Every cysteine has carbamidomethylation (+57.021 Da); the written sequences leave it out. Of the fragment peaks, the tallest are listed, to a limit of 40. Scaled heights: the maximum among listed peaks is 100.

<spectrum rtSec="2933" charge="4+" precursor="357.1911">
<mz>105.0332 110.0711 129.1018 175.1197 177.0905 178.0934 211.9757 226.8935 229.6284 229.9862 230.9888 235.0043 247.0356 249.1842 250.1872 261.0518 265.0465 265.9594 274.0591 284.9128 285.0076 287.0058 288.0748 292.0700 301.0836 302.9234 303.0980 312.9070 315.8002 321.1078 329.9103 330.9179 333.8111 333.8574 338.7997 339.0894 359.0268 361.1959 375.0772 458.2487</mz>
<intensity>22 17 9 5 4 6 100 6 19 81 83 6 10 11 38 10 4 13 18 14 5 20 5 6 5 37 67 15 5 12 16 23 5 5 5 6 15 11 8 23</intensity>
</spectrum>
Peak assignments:
- 175.1197: y1 +R
- 361.1959: y2 +W
- 458.2487: y3 +P
- 229.6284: y3^2+
- 110.0711: H immonium
Interpretation: KGATMKDVHPWR, 90%
Mods: none; Calculated mass: 1424.7347 Da; Explained intensity: 10%; Backbone bonds with an ion: 3 of 11; Observed mass: 1424.735 Da

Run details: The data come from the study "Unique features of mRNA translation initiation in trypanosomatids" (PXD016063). The study covers Leishmania tarentolae and Trypanosoma cruzi strain CL Brener. Proteins were proteolysed with trypsin. For these measurements the instrument was Q Exactive.